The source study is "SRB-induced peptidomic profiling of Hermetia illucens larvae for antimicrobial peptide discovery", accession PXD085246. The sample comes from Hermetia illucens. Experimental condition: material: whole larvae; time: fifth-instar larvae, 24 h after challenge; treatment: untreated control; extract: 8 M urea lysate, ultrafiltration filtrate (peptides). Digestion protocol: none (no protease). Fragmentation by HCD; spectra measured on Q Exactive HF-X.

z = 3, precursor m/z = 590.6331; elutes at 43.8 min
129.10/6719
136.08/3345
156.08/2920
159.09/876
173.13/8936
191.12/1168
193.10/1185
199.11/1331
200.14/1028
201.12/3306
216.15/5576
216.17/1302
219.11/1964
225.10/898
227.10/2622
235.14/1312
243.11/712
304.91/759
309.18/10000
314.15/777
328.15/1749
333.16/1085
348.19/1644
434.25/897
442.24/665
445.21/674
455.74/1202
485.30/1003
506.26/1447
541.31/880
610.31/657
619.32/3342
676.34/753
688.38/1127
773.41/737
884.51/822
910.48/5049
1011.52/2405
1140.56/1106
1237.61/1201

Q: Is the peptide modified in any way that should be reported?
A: Modifications to report: none.

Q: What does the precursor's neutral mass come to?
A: Result 1768.877 Da; calc: (m/z − 1.00728) × 3.

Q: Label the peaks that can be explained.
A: y1 +H 156.08; y2 +S 243.11; y8 910.48; y8++ 455.74; y9 +T 1011.52; y9++ 506.26; y10 +E 1140.56; y11 +P 1237.61; y11++ 619.32; y12++ +N 676.34; b2 +SI 201.12; b3 +F 348.19; y2-H2O 225.10; y11-H2O++ 610.31; a2 173.13; internal-FA-CO 191.12; internal-TP 199.11; internal-FA 219.11; internal-PE 227.10; internal-PET 328.15; internal-FAN 333.16

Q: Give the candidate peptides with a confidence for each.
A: SIFANPETPAERITSH (secure, 99%)

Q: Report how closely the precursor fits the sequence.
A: m/z calculated: 590.6321. Resulting error: +1.7 ppm.

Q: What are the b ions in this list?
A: b2 and b3.

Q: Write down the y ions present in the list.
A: y1, y2, y8, y9, y10, y11 and y12.

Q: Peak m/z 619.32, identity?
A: m/z: 619.32 | Ion: y11++ | Description: the last 11 residues (PETPAERITSH), charge 2+